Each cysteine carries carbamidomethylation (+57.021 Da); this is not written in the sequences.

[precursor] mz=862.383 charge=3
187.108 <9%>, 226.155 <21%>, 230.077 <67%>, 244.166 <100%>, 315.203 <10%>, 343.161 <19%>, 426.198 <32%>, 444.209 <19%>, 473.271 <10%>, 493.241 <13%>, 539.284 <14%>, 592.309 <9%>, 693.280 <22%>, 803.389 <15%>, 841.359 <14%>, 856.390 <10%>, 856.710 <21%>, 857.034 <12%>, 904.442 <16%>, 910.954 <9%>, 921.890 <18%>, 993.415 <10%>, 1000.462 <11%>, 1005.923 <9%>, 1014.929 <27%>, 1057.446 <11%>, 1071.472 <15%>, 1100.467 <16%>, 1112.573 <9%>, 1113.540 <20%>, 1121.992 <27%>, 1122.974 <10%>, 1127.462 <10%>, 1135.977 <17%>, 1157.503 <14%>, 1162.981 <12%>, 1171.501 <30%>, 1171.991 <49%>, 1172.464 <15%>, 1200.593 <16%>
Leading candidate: DNLTLWTSSEAEPAQTGSGESAAPK with a calcium ion in place of two protons (+37.947 Da) (unlocalised) [uncertain]
Assigned peaks: 226.155 y2-H2O; 230.077 b2; 244.166 y2; 315.203 y3; 343.161 b3; 426.198 b4-H2O; 444.209 b4; 473.271 y5; 539.284 b5-H2O; 803.389 y9; 856.710 parent-NH3 3+; 904.442 y10; 921.890 y19 2+; 1005.923 y20-H2O 2+; 1014.929 y20 2+; 1071.472 y21 2+; 1121.992 y22 2+; 1200.593 y13

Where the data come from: Sample organism: Verticillium dahliae JR2. Conditions of this sample: strain: JR2; material: mycelium; medium: simulated xylem medium (liquid); time: 2 days. Enzyme used for proteolysis: trypsin. Instrument: Q Exactive HF (fragmentation by HCD).